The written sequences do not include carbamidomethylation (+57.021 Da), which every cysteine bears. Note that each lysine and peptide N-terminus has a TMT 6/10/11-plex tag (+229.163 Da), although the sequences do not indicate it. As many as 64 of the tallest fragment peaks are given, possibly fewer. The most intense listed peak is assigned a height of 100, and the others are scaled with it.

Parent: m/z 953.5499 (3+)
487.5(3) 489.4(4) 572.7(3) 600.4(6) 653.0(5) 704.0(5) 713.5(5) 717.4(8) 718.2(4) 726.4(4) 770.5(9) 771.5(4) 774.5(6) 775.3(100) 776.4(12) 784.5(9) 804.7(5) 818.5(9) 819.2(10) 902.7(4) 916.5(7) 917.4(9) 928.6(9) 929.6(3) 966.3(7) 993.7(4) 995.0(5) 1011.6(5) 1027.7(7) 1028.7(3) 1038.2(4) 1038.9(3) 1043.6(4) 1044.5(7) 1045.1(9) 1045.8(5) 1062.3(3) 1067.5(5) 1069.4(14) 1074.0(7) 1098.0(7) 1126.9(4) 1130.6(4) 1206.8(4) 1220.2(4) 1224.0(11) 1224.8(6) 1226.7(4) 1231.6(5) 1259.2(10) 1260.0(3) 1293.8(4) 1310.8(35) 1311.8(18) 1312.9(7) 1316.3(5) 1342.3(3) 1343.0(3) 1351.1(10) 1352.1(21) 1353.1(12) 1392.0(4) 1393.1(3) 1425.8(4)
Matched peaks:
770.5  y7
928.6  y9
1027.7  y10
1126.9  y11
1224.0  y12
1310.8  y13
1425.8  y14
1038.2  y17++
1259.2  y22++
487.5  b3
600.4  b4
784.5  b6
775.3  b10++
818.5  b11++
966.3  b14++
1045.1  b16++
1343.0  b22++
771.5  y7 iso1
1028.7  y10 iso1
1311.8  y13 iso1
First choice: LGSLLAYKEDSPVVGTPQASLVR
Match probability: 99%
Modifications: only the fixed ones | Molecular formula: C123[13C]8H218N30[15N]2O38 | Calculated mass: 2857.6319 Da | Cleavages seen: 12 of 22 | Protein: Calmodulin (PECAL_4P27440, A0A8J2SQT3) | Residues: 15281-15303

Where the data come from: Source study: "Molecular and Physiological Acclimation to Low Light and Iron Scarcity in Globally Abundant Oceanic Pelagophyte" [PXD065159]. Organism: Pelagomonas calceolata. Sample conditions: strain: CCMP1756; material: cells; medium: Aquil synthetic seawater; mixed conditions: iron replete, deplete and resupply at high and low light, day and night, plus pooled reference; fraction: 10. Digestion enzyme: trypsin. The peptide ions were fragmented by CID; the mass spectrometer was LTQ Orbitrap Velos. The fragment scans are low resolution (about ±0.5 m/z).